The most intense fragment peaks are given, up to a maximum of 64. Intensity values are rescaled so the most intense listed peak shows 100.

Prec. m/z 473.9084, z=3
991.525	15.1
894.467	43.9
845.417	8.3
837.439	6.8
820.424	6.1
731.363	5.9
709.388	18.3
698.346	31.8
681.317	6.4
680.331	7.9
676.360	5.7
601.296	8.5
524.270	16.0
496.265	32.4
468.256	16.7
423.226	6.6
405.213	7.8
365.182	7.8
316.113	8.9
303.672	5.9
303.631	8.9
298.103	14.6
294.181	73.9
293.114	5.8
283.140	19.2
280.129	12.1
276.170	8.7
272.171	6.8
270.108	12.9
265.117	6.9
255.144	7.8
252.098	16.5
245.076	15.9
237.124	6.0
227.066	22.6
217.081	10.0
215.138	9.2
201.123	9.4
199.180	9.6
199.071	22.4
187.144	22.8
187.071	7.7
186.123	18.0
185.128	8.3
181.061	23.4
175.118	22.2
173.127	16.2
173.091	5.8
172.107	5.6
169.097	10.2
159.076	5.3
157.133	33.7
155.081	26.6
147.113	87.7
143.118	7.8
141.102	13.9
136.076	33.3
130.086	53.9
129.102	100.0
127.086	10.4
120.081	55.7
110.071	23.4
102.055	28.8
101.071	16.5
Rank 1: EDALPGQK[Carbamidomethyl]TEFK (confidence 90%)
Modifications: carbamidomethylation on K8
Molecular formula: C62H98N16O22
Theoretical neutral mass: 1418.7042 Da
Share of listed intensity explained: 67%
Cleavages seen: 10 of 11
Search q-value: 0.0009
Observed mass: 1418.703 Da
Peak assignments: imm Q = 101.07, a1 = 102.06, imm F = 120.08, internal-PG-28 = 127.09, y1-18 = 129.10, y1-17 = 130.09, y1 = 147.11, internal-PG = 155.08, internal-AL-28 = 157.13, internal-DA-28 = 159.08, internal-AL = 185.13, internal-DA = 187.07, a2 = 217.08, b2-18 = 227.07, b2 = 245.08, y2-18 = 276.17, internal-PGQ = 283.14, y2 = 294.18, b3-18 = 298.10, b3 = 316.11, y3-18 = 405.21, y3 = 423.23, internal-PGQK[Carbamidomethyl] = 468.26, y8^2 = 496.27, y4 = 524.27, internal-PGQK[Carbamidomethyl]TE = 698.35, y5 = 709.39, y6-17 = 820.42, y6 = 837.44, y7 = 894.47, y8 = 991.53

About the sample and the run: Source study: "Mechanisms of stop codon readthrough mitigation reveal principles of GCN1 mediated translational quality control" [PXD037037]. Species listed for the study: Caenorhabditis elegans and Homo sapiens. Protease for the digest: trypsin. Which instrument and fragmentation? Q Exactive HF and HCD.